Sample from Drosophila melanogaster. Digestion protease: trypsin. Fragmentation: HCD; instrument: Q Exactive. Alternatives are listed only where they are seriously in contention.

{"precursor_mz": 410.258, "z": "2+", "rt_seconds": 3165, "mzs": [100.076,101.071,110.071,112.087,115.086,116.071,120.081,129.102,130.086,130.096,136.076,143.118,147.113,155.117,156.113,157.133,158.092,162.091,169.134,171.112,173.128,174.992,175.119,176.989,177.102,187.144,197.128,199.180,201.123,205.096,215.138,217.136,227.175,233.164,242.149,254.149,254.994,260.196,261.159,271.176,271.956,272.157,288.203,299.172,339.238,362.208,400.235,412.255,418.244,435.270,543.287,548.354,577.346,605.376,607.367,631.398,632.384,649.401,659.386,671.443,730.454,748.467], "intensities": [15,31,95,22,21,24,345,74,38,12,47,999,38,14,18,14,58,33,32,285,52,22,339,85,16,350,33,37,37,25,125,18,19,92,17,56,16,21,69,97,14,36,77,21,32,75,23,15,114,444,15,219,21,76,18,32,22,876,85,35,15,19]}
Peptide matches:
* AVTIFLR, 99%
Mods: none; Formula: C39H66N10O9; Monoisotopic mass: 818.5014 Da; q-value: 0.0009; Neutral mass: 818.501 Da; Residues the ladder does not order: none
Explained peaks: 112.087 R-NH3 immonium | 120.081 F immonium | 143.118 a2 | 158.092 y1-NH3 | 171.112 b2 | 173.128 int VT-CO | 175.119 y1 | 187.144 int TI-CO | 197.128 int TI-H2O | 201.123 int VT | 215.138 int TI | 233.164 int IF-CO | 254.149 b3-H2O | 261.159 int IF | 271.176 y2-NH3 | 272.157 b3 | 288.203 y2 | 362.208 int TIF | 418.244 y3-NH3 | 435.270 y3 | 548.354 y4 | 649.401 y5 | 730.454 y6-H2O | 748.467 y6